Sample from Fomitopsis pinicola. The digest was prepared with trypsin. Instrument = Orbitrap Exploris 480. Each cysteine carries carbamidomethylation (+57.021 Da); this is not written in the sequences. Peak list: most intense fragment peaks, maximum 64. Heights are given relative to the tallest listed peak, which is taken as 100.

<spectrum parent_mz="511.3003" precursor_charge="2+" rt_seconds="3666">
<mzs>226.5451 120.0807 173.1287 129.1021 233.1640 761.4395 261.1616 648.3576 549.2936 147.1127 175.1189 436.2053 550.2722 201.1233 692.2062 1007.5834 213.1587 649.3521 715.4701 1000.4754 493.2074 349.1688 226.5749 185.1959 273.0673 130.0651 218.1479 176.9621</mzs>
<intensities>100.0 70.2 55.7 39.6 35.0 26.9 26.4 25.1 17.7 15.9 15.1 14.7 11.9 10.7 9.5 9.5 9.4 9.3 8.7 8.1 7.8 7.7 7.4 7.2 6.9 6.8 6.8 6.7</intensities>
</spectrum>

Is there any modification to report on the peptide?
Modifications to report: none.

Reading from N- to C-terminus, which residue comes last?
That is lysine (K).

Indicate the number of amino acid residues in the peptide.
Residues: 9.

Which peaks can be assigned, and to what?
147.1127: y1 +K
349.1688: y3 +SD
436.2053: y4 +S
549.2936: y5 +I
648.3576: y6 +V
761.4395: y7 +I
261.1616: b2 +LF
129.1021: y1-H2O
233.1640: a2
173.1287: internal-IS-CO
201.1233: internal-IS
213.1587: internal-IV
120.0807: imm. F

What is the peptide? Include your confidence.
* LFIVISSDK - 99%